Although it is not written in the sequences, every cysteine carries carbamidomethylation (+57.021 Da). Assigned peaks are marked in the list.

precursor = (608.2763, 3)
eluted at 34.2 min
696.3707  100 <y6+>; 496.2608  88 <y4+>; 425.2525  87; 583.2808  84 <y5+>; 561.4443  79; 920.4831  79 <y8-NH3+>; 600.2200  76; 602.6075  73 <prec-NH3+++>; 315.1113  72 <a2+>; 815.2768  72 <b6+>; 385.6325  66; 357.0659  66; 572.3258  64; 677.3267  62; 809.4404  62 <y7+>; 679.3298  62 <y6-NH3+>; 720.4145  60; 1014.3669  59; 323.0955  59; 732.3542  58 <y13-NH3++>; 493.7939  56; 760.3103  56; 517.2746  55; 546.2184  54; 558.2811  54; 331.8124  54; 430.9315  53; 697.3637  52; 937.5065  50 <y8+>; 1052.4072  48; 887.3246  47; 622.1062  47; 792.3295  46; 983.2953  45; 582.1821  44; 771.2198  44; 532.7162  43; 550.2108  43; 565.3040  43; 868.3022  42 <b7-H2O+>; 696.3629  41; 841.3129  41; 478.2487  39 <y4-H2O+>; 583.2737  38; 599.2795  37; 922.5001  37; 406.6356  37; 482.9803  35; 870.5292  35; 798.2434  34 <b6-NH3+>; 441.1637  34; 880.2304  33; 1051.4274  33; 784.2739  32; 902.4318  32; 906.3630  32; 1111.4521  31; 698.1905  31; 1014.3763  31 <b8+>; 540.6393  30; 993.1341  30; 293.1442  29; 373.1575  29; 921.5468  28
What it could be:
1) VY[Phospho]WDNGAQIISPHDK: 90%
Modified residues: phosphorylation on Y2
Source protein: Phosphopentomutase (PGM2, Q96G03)
Residues: 176-190
Organism: Homo sapiens
Stretches of unproven order: V1-G6, P12-K15

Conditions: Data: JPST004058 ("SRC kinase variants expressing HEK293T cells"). The specimen is from Homo sapiens. Experimental condition: strain: HEK293T; material: cell lysate; extract: TiO2 phosphopeptide enrichment. Digestion: trypsin.